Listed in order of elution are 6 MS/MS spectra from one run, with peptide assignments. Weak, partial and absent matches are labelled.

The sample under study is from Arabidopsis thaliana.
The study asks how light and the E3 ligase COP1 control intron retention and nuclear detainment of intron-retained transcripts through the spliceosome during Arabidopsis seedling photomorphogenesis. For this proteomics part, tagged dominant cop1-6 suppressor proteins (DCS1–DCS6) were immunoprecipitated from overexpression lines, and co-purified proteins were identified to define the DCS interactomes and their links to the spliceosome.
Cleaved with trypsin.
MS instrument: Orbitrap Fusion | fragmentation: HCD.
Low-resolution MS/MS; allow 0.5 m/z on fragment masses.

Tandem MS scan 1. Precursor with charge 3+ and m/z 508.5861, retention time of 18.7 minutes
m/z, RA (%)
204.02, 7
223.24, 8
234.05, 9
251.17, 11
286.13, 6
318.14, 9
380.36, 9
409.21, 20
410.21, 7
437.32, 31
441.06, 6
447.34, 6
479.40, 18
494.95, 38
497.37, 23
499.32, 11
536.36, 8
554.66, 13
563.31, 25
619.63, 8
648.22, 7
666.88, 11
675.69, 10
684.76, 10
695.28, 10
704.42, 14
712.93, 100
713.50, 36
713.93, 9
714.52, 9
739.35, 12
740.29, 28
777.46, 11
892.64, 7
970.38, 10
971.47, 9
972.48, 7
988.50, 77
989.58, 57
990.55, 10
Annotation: y2 +GK 204.02, y3 +N 318.14, y4 +E 447.34, y6 +NS 648.22, y9 +PDK 988.50, y9++ 494.95, y10++ +H 563.31, y11++ +L 619.63, y12++ +E 684.76, y13++ +G 712.93, b3 +VGE 286.13, b5 +LH 536.36, b12+++ 441.06, y8-H2O++ 437.32, y9 isotope 989.58
Putative IDs: {"VGELHPDKNSENGK": "near certain, 99%"}
Modified residues: none | Elemental formula: C63H102N20O24

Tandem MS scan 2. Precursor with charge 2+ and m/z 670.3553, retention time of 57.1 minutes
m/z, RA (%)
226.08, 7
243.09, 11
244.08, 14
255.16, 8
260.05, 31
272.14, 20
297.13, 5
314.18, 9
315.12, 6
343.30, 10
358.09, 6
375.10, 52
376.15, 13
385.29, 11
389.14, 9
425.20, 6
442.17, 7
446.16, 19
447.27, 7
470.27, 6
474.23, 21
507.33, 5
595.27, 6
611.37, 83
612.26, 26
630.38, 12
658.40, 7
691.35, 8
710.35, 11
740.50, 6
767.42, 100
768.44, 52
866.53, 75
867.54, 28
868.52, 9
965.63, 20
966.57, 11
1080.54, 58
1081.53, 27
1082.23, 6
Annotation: y2 +PR 272.14, y3 +I 385.29, y5 +PE 611.37, y6 +V 710.35, y7 +G 767.42, y8 +V 866.53, y9 +V 965.63, y10 +D 1080.54, b2 +MQ 260.05, b3 +D 375.10, b4 +V 474.23, b6 +VG 630.38, y2-NH3 255.16, b2-NH3 243.09, b3-NH3 358.09, a4 446.16, b3 isotope 376.15, y7 isotope 768.44, y8 isotope 867.54, y9 isotope 966.57, y10 isotope 1081.53
Putative IDs: {"MQDVVGVPEIPR": "near certain, 99%"}
Modified residues: none | Elemental formula: C58H98N16O18S

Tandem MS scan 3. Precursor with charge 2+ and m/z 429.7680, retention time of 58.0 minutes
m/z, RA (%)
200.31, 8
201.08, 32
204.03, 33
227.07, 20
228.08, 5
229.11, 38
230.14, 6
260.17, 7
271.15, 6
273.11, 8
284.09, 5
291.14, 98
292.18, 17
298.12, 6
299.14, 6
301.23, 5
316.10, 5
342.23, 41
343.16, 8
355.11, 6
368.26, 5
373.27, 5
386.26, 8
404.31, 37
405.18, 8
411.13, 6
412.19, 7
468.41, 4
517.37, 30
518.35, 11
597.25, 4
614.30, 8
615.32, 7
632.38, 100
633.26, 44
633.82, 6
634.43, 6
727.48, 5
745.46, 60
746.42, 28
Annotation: y2 +GK 204.03, y3 +S 291.14, y4 +L 404.31, y5 +L 517.37, y6 +D 632.38, y7 +L 745.46, y7++ 373.27, b2 +LL 227.07, b3 +D 342.23, y3-H2O 273.11, y4-H2O 386.26, y6-H2O 614.30, y7-H2O 727.48, y4 isotope 405.18, y5 isotope 518.35, y6 isotope 633.26, y7 isotope 746.42
Putative IDs: {"LLDLLSGK": "toss-up, 50%", "LLDLISGK": "toss-up, 50%"}
These differ only by I and L, which have the same mass.

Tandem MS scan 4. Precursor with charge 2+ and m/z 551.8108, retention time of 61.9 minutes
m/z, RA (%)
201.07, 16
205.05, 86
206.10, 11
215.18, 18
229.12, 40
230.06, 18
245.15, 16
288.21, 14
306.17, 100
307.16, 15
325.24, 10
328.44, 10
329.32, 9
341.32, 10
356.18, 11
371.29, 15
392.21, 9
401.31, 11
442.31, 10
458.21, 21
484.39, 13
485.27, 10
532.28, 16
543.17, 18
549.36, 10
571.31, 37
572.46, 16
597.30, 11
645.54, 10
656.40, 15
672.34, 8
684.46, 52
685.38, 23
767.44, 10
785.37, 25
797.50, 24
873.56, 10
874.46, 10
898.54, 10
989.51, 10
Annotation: y1 +W 205.05, y2 +T 306.17, y4 +II 532.28, y5 +I 645.54, b2 +AE 201.07, b4 +KE 458.21, b5 +I 571.31, b6 +I 684.46, b7 +I 797.50, b8 +T 898.54, a6 656.40, b5 isotope 572.46, b6 isotope 685.38
Putative IDs: {"AEKEIIITW": "near certain, 99%"}
Modified residues: none | Elemental formula: C52H83N11O15

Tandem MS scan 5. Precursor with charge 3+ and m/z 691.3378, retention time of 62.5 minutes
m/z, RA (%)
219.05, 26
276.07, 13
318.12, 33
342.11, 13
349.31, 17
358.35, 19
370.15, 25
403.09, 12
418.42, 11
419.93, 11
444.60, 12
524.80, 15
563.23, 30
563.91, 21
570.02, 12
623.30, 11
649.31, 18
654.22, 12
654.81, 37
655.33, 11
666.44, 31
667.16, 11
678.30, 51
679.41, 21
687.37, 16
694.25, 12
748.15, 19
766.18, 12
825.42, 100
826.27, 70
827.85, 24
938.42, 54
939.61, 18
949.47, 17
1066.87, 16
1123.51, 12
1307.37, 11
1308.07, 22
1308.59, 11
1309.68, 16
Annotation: y2 +EK 276.07, y5 +SSL 563.23, y6 +D 678.30, y7 +F 825.42, y8 +I 938.42, y10 +GQ 1123.51, y12++ +PS 654.81, b3 +ANY 349.31, b6 +VAM(ox) 666.44, b9 +VPS 949.47, y9-H2O++ 524.80, b6-NH3 649.31, y6 isotope 679.41, y8 isotope 939.61
Putative IDs: {"ANYVAM(ox)VPSGQIFDSSLEK": "near certain, 99%"}
Modified residues: oxidation on M6 | Elemental formula: C91H142N22O31S

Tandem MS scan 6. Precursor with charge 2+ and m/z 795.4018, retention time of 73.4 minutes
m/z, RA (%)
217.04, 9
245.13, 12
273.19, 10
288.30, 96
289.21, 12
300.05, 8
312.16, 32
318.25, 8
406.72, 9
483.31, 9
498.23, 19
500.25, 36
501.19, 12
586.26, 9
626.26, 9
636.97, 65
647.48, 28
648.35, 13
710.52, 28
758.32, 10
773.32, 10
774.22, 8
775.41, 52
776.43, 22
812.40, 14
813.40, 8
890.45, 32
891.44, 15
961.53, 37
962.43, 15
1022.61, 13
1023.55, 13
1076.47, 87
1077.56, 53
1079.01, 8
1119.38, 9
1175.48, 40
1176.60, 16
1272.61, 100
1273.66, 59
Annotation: y2 +LR 288.30, y4 +PD 500.25, y5 +F 647.48, y6 +Q 775.41, y7 +D 890.45, y8 +A 961.53, y9 +D 1076.47, y10 +V 1175.48, y11 +P 1272.61, y11++ 636.97, y12++ +F 710.52, b3 +GLF 318.25, y4-NH3 483.31, b3-H2O 300.05, y4 isotope 501.19, y5 isotope 648.35, y6 isotope 776.43, y7 isotope 891.44, y8 isotope 962.43, y9 isotope 1077.56, y10 isotope 1176.60, y11 isotope 1273.66
Putative IDs: {"GLFPVDADQFPDLR": "near certain, 99%"}
Modified residues: none | Elemental formula: C73H108N18O22